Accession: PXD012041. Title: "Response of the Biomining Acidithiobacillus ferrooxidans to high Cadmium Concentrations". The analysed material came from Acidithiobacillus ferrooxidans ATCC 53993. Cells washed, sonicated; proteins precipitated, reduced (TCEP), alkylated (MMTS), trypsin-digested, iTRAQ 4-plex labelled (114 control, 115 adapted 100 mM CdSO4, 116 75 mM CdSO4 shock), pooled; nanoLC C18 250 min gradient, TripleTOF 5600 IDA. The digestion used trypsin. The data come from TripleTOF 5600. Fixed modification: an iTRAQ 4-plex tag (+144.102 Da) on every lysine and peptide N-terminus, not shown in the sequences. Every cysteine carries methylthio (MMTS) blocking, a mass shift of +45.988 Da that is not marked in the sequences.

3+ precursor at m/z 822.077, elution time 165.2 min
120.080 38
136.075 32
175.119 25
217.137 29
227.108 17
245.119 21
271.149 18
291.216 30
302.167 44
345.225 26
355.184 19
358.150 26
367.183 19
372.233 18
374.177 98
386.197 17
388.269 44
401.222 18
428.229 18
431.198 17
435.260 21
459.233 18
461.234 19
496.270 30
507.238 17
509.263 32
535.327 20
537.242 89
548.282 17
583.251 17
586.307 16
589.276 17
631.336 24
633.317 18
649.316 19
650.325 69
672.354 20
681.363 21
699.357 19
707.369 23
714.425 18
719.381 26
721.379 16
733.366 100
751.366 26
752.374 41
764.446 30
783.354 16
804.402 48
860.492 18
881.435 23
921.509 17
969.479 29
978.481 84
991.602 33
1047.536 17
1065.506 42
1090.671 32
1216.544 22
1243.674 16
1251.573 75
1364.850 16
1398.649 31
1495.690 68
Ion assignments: {"733.366": "b6-H2O", "374.177": "b3", "537.242": "b4", "978.481": "y8", "1251.573": "y11", "650.325": "b5", "1495.690": "y13", "804.402": "b7-H2O", "302.167": "y5-H2O 2+", "1065.506": "y9", "752.374": "y6", "120.080": "immonium F", "136.075": "immonium Y", "1398.649": "y12", "969.479": "b8", "751.366": "b6", "345.225": "y3", "175.119": "y1"}
First choice: GGDYLTAFPFGESPEMFEGLR - 90%
Modified residues: only the fixed ones | Formula: C110[13C]3H162N25[15N]O34S | Theoretical neutral mass: 2463.1538 Da | Bonds covered: 12 of 20 | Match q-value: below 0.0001 | Protein's organism: Acidithiobacillus ferrooxidans